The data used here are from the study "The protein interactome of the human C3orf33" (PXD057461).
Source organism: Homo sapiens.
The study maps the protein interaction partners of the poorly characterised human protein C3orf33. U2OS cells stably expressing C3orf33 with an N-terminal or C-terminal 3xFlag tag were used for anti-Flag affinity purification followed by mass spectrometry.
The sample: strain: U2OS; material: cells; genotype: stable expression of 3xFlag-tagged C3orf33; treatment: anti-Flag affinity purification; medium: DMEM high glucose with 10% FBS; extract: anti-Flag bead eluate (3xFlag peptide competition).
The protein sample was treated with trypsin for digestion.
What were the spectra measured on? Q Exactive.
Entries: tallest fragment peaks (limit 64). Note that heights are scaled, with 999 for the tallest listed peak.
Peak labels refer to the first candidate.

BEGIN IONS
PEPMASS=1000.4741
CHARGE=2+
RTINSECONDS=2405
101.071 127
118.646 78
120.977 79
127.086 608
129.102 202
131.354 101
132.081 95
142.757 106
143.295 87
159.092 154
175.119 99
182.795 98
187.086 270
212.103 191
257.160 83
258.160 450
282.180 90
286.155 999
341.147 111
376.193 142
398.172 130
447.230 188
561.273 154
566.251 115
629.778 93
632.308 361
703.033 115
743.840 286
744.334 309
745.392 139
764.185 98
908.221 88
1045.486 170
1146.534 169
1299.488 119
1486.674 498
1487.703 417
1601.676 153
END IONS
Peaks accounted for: y1 (175.119), y3 (376.193), y4 (447.230), y5 (561.273), y6 (632.308), y7 (745.392), y9 (1045.486), y10 (1146.534), y13 (1486.674), y13++ (743.840), b2 (286.155), y11-NH3++ (629.778), a2 (258.160), int(PN) (212.103), int(PNE) (341.147), W immonium (159.092)
Candidate peptides: {"VWLDPNETNE[+57.0215]IANANSR": "leaning, 75%", "none of these": "doubtful, 25%"}
Precursor neutral mass: 1998.934 Da